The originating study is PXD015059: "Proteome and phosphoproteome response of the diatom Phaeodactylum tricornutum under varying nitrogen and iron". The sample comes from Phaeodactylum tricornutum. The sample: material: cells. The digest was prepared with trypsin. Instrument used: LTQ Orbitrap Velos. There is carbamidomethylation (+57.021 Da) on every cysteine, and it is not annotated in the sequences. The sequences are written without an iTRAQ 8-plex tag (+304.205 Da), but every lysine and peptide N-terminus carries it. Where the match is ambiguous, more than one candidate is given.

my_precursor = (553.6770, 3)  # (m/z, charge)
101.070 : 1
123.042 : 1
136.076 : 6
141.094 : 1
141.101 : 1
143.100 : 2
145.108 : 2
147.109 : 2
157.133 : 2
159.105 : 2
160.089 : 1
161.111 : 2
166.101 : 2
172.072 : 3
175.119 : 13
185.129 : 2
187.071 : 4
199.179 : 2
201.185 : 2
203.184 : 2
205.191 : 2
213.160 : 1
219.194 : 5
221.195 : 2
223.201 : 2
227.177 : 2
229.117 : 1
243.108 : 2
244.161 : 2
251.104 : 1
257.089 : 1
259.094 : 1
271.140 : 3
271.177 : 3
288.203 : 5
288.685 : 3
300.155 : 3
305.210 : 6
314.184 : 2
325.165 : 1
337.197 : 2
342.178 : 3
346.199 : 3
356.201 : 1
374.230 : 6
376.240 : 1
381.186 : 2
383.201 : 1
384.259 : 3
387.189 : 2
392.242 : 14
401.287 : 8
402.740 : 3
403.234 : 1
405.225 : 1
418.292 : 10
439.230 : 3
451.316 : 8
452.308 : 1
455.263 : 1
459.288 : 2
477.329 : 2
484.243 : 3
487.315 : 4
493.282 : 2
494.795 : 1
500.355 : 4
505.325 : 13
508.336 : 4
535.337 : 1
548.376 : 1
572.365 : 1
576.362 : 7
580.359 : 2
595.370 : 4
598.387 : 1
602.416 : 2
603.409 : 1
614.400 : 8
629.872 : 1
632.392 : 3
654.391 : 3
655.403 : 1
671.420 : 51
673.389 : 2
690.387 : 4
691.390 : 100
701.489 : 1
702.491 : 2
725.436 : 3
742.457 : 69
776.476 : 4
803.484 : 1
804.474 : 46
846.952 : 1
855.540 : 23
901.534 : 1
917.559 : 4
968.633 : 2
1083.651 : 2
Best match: SIADLLAGNVLLR - 0.99
PTMs: only the fixed ones; Chemical formula: C67[13C]7H131N20[15N]O21; Precursor mass error: +3.5 ppm; Share of listed intensity explained: 76%; Protein: HECT domain-containing protein (PHATRDRAFT_45802, B7FYQ7); Position in protein: 1196-1208; Species: Phaeodactylum tricornutum; Neutral mass: 1658.009 Da
Peak assignments: 691.390 -> b(4); 742.457 -> y(7); 671.420 -> y(6); 804.474 -> b(5); 855.540 -> y(8); 392.242 -> b(1); 505.325 -> b(2); 175.119 -> y(1); 614.400 -> y(5); 401.287 -> y(3); 576.362 -> b(3); 305.210 -> tag ion; 288.203 -> y(2); 500.355 -> y(4); 917.559 -> b(6); 776.476 -> a(5); 187.071 -> internal AD; 487.315 -> b(2)-H2O; 271.140 -> internal GNV; 300.155 -> internal IAD; 725.436 -> y(7)-NH3; 271.177 -> y(2)-NH3; 342.178 -> internal AGNV; 384.259 -> y(3)-NH3; 654.391 -> y(6)-NH3; 172.072 -> internal GN; 185.129 -> internal IA; 477.329 -> a(2); 227.177 -> internal LL; 243.108 -> internal AGN; 1083.651 -> y(10); 157.133 -> internal IA-CO; 968.633 -> y(9); 199.179 -> internal LL-CO; 229.117 -> internal DL; 213.160 -> internal VL; 548.376 -> a(3)